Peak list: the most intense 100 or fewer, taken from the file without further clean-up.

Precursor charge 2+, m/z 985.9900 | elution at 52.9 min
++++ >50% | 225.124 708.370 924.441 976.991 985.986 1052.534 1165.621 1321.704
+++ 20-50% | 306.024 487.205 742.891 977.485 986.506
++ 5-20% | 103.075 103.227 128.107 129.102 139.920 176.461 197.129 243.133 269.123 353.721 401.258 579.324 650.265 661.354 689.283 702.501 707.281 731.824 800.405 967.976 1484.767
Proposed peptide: (ac)-LSEDYGVLKTDEGIAYR
Estimated confidence: fairly high, 85%
Modified residues: acetylation on the N-terminus; Molecular formula: C87H135N21O31; Monoisotopic mass: 1969.9633 Da; Mass error: +1.1 ppm; Intensity explained: 81%; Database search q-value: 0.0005; Protein: Peroxiredoxin-2 (PRDX2, P32119)
Annotated peaks: 579.32 y5, 708.37 y6, 924.44 y8, 1052.53 y9, 1165.62 y10, 1321.70 y12, 661.35 y12 2+, 1484.77 y13, 742.89 y13 2+, 800.41 y14 2+, 243.13 b2, 487.21 b4, 650.27 b5, 707.28 b6, 225.12 b2-H2O, 689.28 b6-H2O, 128.11 a1, 976.99 p-H2O 2+, 985.99 p 2+, 977.49 p-H2O 2+ M+1

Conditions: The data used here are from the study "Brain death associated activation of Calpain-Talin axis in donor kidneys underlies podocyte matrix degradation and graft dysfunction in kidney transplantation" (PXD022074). In terms of species, the sample is from Homo sapiens. Protein cleavage by trypsin. The spectra were recorded on Q Exactive HF.